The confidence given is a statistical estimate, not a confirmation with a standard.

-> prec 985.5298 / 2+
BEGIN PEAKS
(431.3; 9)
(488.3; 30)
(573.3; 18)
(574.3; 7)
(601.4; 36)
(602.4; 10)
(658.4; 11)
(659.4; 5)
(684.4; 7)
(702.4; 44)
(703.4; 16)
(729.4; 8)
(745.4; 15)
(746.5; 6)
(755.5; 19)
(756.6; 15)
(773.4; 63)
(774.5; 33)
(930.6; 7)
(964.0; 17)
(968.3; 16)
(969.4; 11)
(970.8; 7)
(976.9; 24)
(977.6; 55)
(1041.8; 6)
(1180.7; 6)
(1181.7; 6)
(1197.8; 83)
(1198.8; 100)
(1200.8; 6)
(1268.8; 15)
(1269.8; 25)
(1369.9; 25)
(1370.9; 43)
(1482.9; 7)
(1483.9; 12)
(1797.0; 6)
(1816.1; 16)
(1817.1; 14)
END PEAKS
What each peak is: y6+ (745.4) | y11+ (1197.8) | y12+ (1268.8) | y13+ (1369.9) | b2+ (431.3) | b4+ (601.4) | b5+ (702.4) | b6+ (773.4) | b9+ (1041.8) | y11-NH3+ (1180.7) | b5-H2O+ (684.4) | b6-H2O+ (755.5) | a4+ (573.3) | b3+ or y4+ (488.3) | b4+ 13C (602.4) | b5+ 13C (703.4) | y6+ 13C (746.5) | b6+ 13C (774.5)
Call: [TMT6plex]-SNGITAPNGPSQETVIR (99%)
Molecular formula: C80[13C]4H141N24[15N]O29; Monoisotopic mass: 1969.0432 Da; Precursor error: +1.0 ppm; Matched intensity: 51%; Bonds covered: 6 of 16; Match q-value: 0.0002; From protein: Narbonolide/10-deoxymethynolide synthase PikA1 (PAPYR_8948, A0ABQ8U9J5); Location: 11926-11942; Measured neutral mass: 1969.045 Da; Residues whose order the peaks leave open: S1-N2, G3-I4, P7-G9, P10-S11, Q12-R17

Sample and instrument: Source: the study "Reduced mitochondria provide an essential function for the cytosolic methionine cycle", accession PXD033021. In terms of species, the sample is from Paratrimastix pyriformis. Sample conditions: material: cells; tmt channels: differential centrifugation subcellular fractions (LOPIT). The proteins underwent trypsin digestion. The instrument was Orbitrap Fusion, and the fragmentation method was CID. Fragment m/z values are accurate only to about 0.5.